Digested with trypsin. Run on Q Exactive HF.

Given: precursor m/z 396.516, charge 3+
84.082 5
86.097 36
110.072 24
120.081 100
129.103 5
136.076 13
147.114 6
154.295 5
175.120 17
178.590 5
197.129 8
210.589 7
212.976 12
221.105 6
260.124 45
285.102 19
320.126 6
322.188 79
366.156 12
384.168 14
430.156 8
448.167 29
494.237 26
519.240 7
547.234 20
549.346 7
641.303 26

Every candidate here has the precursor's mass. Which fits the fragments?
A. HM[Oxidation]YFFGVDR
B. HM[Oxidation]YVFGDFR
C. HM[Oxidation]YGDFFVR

Answer: B
Per candidate, the matched b and y ions number 3 for A, 7 for B and 3 for C.

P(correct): 0.99
Explained peaks: 110.07 imm H; 120.08 imm F; 136.08 imm Y; 175.12 y1; 221.11 b2-CH4SO; 285.10 b2; 320.13 internal FGD; 322.19 y2; 384.17 b3-CH4SO; 430.16 b3-H2O; 448.17 b3; 494.24 y4; 519.24 a4; 547.23 b4; 641.30 y5